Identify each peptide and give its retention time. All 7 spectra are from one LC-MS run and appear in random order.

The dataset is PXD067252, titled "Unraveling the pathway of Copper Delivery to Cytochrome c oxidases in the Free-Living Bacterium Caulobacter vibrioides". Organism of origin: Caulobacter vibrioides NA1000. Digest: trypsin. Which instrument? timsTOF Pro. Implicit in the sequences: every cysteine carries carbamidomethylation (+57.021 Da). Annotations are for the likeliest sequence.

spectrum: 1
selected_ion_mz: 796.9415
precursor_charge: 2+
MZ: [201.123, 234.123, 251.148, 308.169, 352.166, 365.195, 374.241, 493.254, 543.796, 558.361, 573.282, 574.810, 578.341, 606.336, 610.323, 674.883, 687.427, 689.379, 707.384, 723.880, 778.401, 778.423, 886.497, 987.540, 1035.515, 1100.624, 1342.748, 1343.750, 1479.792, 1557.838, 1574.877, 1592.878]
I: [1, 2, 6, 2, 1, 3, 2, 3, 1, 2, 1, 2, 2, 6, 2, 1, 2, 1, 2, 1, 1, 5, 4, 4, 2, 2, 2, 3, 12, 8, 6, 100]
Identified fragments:
201.12	y2-NH3
251.15	b2
308.17	b3
365.20	b4
374.24	y4
493.25	b5
558.36	y6
574.81	b11++
578.34	a6
606.34	b6
610.32	b12++
689.38	b7-H2O
707.38	b7
723.88	b15++
778.42	b8
886.50	y9
987.54	y10
1035.52	b10
1100.62	y11
1342.75	y14
1343.75	y14 iso1
1479.79	y15
1592.88	parent
Top candidate: LHGGQLTAEQIAGVAK [99%]
Eluted at 29.5 min

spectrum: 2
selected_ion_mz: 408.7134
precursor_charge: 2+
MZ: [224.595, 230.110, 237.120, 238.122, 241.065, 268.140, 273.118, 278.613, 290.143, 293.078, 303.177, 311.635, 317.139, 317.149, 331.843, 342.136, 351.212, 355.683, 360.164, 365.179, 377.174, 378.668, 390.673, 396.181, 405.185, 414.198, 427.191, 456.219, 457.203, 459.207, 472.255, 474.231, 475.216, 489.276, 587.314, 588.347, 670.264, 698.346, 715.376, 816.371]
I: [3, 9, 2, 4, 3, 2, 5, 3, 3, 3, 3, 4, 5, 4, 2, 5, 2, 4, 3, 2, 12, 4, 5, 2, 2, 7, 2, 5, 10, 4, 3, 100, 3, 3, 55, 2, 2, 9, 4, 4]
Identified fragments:
230.11	b2
273.12	y2-NH3
290.14	y2
377.17	y3
456.22	y4-H2O
457.20	y4-NH3
474.23	y4
587.31	y5
698.35	y6-NH3
715.38	y6
Top candidate: TQIPSDR [99%]
Eluted at 15.1 min

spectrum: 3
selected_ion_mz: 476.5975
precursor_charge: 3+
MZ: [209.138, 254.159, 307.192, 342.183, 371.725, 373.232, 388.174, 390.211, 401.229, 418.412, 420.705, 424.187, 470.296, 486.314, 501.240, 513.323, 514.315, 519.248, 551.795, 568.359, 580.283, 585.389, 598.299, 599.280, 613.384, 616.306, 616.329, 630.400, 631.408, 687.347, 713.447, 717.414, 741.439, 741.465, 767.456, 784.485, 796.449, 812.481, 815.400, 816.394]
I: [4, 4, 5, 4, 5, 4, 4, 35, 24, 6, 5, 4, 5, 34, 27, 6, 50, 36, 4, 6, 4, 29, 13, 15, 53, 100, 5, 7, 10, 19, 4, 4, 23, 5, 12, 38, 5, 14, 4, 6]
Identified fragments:
254.16	b2
307.19	b5++
373.23	a3
390.21	y4
401.23	b3
501.24	y5-H2O
514.32	b4
519.25	y5
585.39	a5
598.30	y6-H2O
599.28	y6-NH3
613.38	b5
616.31	y6
687.35	y7
713.45	a6
741.44	b6
784.49	a7
812.48	b7
815.40	y8
Top candidate: RPFIVQAPEGSAR [99%]
Eluted at 26.5 min

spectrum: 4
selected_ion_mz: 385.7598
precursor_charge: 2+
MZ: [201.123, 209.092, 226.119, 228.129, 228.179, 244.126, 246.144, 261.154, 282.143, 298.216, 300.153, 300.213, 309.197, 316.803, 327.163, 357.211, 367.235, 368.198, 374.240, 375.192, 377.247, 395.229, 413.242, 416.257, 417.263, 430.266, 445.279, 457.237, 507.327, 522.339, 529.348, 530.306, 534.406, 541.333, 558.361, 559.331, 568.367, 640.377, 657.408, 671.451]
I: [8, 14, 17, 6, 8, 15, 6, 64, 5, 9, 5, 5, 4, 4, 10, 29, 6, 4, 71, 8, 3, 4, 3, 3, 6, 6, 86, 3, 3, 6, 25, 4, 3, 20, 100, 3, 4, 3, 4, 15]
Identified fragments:
244.13	y2-NH3
261.15	y2
357.21	y3-NH3
374.24	y3
377.25	parent-NH3++
445.28	y4
541.33	y5-NH3
558.36	y5
671.45	y6
Top candidate: VILALNK [99%]
Eluted at 30.1 min

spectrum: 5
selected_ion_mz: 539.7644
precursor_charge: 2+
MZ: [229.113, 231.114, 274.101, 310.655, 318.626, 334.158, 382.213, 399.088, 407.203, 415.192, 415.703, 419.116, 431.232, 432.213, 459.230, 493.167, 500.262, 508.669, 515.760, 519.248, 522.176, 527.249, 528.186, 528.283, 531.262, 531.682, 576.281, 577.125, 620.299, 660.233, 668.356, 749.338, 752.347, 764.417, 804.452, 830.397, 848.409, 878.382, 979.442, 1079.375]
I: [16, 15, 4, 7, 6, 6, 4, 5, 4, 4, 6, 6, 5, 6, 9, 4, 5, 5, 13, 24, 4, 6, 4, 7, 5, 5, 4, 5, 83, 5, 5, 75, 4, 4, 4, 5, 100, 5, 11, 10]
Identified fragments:
231.11	b2
310.66	y6++
415.19	y4-NH3
415.70	y8-H2O++
431.23	a4
432.21	y4
459.23	b4
519.25	y5
620.30	y6
749.34	y7
830.40	y8-H2O
848.41	y8
979.44	y9
Top candidate: VMVETSGAER [99%]
Eluted at 18.4 min

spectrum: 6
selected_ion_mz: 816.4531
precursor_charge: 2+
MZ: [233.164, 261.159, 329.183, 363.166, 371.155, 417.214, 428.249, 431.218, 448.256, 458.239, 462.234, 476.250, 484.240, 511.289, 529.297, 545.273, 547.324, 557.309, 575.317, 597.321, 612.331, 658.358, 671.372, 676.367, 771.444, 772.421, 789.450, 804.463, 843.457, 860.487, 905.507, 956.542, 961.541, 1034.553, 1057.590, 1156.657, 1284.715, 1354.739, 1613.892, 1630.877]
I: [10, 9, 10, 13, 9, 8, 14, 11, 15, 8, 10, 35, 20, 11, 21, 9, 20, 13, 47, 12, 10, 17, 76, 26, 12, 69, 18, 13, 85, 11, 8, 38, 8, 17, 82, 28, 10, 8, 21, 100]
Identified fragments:
233.16	a2
261.16	b2
329.18	internal-GAVT
363.17	internal-FSGA
448.26	a5
458.24	b5-H2O
476.25	b5
529.30	y10++
547.32	a6
557.31	b6-H2O
575.32	b6
658.36	b7-H2O
671.37	y6
676.37	b7
771.44	b8-H2O
772.42	y7
789.45	b8
843.46	y8
860.49	b9
956.54	y9
961.54	b10
1057.59	y10
1156.66	y11
1284.72	y13
Top candidate: LFSGAVTLATPDQLAK [99%]
Eluted at 39.4 min

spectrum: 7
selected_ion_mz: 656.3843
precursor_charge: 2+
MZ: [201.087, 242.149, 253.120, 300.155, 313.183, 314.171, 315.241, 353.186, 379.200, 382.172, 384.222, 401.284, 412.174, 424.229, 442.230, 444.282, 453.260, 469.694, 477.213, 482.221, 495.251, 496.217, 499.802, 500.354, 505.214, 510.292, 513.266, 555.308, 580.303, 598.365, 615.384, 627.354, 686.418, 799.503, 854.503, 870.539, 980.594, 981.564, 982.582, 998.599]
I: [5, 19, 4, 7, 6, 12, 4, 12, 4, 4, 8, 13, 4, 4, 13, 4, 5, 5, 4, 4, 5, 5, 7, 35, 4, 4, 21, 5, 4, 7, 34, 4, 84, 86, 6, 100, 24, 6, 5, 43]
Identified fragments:
201.09	b2
242.15	internal-LQ
300.16	internal-IAD
314.17	b3
384.22	internal-QAIA
401.28	y3
442.23	b4
495.25	b5-H2O
499.80	y9++
500.35	y4
513.27	b5
615.38	y5
686.42	y6
799.50	y7
870.54	y8
980.59	y9-H2O
981.56	y9-NH3
998.60	y9
Top candidate: AELQAIADVLLR [99%]
Eluted at 45.7 min